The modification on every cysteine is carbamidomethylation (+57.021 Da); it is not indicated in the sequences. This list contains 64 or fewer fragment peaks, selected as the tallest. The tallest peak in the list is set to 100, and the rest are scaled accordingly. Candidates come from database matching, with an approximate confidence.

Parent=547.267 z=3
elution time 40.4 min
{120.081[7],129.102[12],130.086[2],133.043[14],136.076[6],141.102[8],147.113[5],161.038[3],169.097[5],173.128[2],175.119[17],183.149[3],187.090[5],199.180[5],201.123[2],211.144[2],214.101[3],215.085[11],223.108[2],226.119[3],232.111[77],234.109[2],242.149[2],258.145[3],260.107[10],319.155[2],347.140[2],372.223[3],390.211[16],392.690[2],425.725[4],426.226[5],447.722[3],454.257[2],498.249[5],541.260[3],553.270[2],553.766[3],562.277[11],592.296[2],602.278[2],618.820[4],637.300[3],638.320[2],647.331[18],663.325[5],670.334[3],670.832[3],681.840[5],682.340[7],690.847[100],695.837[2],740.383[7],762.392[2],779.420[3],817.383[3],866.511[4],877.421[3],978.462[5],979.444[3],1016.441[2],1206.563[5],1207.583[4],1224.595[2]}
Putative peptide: CVSGLQTDVSFRDR
Certainty: 99%
Also possible: none
Modified residues: only the fixed ones | Molecular formula: C67H110N22O24S | Cleavages seen: 9 of 13 | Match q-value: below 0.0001 | Order not shown by the fragments: V9-D13
Assigned peaks: 175.12 = y1, 779.42 = y6, 390.21 = y6^2+, 447.72 = y7^2+, 498.25 = y8^2+, 562.28 = y9^2+, 618.82 = y10^2+, 647.33 = y11^2+, 690.85 = y12^2+, 740.38 = y13^2+, 260.11 = b2, 347.14 = b3, 663.33 = y5-NH3, 762.39 = y6-NH3, 877.42 = y7-NH3, 978.46 = y8-NH3, 553.27 = y9-H2O^2+, 553.77 = y9-NH3^2+, 638.32 = y11-H2O^2+, 681.84 = y12-H2O^2+, 682.34 = y12-NH3^2+, 133.04 = a1, 232.11 = a2, 541.26 = precursor-H2O^3+, 242.15 = int. LQ, 258.15 = int. SGL, 120.08 = Imm-F

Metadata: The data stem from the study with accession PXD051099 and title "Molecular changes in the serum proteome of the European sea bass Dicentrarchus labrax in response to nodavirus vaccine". Organism of origin: Dicentrarchus labrax. Sample conditions: material: blood serum. The proteins underwent trypsin digestion. Analysis was carried out on Orbitrap Exploris 480.